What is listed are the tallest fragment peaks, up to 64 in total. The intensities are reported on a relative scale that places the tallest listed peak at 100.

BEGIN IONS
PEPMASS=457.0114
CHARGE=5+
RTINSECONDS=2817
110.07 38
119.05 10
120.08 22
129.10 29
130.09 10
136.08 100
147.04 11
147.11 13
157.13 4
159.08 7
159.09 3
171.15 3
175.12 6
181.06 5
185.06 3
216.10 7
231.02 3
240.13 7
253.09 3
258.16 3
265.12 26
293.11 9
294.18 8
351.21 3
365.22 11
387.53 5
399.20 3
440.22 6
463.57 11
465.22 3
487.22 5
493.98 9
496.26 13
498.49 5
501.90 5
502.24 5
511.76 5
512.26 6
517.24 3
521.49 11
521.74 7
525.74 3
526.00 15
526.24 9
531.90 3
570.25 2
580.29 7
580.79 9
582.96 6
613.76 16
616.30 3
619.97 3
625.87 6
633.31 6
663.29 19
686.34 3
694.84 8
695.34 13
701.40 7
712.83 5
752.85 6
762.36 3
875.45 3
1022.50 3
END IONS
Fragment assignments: y1 = 147.11 | y2 = 294.18 | y3 = 365.22 | y4 = 496.26 | y5 = 633.31 | y6 = 762.36 | y7 = 875.45 | y8 = 1022.50 | y8++ = 511.76 | y9++ = 580.29 | y12++ = 694.84 | y12+++ = 463.57 | y13+++ = 501.90 | b2 = 293.11 | b17+++ = 663.29 | y1-H2O = 129.10 | y1-NH3 = 130.09 | y12-NH3++ = 686.34 | a2 = 265.12 | int. GT = 159.08 | Imm-H = 110.07 | Imm-F = 120.08 | Imm-Y = 136.08 | y13+++ M+1 = 502.24 | y8++ M+1 = 512.26 | y12++ M+1 = 695.34
Rank 1: YENEKNN[+0.9840]GTAHFLEHMAFK
Probability: 0.70
Alternative assignments: YENEKN[+0.9840]NGTAHFLEHMAFK (confidence 0.15); YEN[+0.9840]EKNNGTAHFLEHMAFK (confidence 0.10)
Positional isomers that this scan does not fully resolve.

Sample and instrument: Species sampled: Homo sapiens. Proteins were proteolysed with trypsin. Fragmentation mode: HCD.